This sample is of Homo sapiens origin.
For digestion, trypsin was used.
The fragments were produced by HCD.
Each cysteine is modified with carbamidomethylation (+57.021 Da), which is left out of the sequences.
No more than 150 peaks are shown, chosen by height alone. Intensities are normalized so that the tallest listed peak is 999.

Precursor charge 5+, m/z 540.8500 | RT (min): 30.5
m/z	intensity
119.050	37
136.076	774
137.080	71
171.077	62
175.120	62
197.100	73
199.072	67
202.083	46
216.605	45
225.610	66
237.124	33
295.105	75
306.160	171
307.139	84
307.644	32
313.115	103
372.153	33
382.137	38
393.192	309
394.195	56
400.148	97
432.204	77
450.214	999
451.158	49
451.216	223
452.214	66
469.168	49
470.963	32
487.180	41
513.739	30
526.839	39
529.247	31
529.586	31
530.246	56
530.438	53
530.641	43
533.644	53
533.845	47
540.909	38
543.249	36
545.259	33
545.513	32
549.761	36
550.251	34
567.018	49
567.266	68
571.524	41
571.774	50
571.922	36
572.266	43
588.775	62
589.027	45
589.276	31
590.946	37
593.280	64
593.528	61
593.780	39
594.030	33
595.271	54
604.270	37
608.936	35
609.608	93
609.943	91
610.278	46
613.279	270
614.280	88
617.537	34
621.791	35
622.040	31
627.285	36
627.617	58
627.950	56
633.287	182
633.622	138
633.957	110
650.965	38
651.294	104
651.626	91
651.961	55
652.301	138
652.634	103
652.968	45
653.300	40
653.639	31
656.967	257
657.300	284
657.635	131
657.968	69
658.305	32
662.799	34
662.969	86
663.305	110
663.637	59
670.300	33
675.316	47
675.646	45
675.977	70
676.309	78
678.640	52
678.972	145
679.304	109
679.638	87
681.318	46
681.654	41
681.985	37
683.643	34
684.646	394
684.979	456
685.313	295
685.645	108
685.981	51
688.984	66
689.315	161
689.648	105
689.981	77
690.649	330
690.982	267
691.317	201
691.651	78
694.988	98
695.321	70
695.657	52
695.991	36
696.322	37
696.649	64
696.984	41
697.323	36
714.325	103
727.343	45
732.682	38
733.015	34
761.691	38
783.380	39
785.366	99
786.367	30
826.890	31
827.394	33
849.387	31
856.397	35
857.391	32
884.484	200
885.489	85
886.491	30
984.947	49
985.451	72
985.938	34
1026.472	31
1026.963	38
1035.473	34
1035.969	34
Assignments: 136.076 = imm Y, 137.080 = imm Y isotope, 175.120 = y1, 197.100 = y3++, 199.072 = b2-H2O, 202.083 = int SN, 216.605 = y4-H2O++, 225.610 = y4++, 306.160 = y2, 307.139 = y5++, 307.644 = y5++ isotope, 313.115 = b3-H2O, 393.192 = y3, 394.195 = y3 isotope, 400.148 = b4-H2O, 432.204 = y4-H2O, 450.214 = y4, 451.216 = y4 isotope, 487.180 = b5-H2O, 571.922 = y15+++, 595.271 = y5-H2O, 613.279 = y5, 614.280 = y5 isotope, 652.301 = y17+++, 652.634 = y17+++ isotope, 652.968 = y17+++ 2nd isotope, 653.300 = y17+++ 3rd isotope, 662.799 = y12++, 662.969 = b18+++, 663.305 = b18+++ isotope, 663.637 = b18+++ 2nd isotope, 694.988 = y18+++, 695.321 = y18+++ isotope, 695.657 = y18+++ 2nd isotope, 695.991 = y18+++ 3rd isotope, 696.649 = b19+++, 696.984 = b19+++ isotope, 697.323 = b19+++ 2nd isotope, 714.325 = y6, 732.682 = y19+++, 733.015 = y19+++ isotope, 761.691 = y20+++, 785.366 = y7, 786.367 = y7 isotope, 849.387 = b15-H2O++, 856.397 = y8, 984.947 = b18-H2O++, 985.451 = y9, 1035.473 = b19-H2O++, 1035.969 = b19-H2O++ isotope
Putative peptide: ESNSSLQLQHHDTTHEAATYGSMR
How sure: very strong
Modified residues: none; Elemental formula: C110H170N36O42S; From protein: BTB/POZ domain-containing protein KCTD3 (KCTD3, Q9Y597); Location: 625-648; Precursor neutral mass: 2699.214 Da; Stretches of unproven order: E1-S4, L8-Q9, H10-D12, T13-H15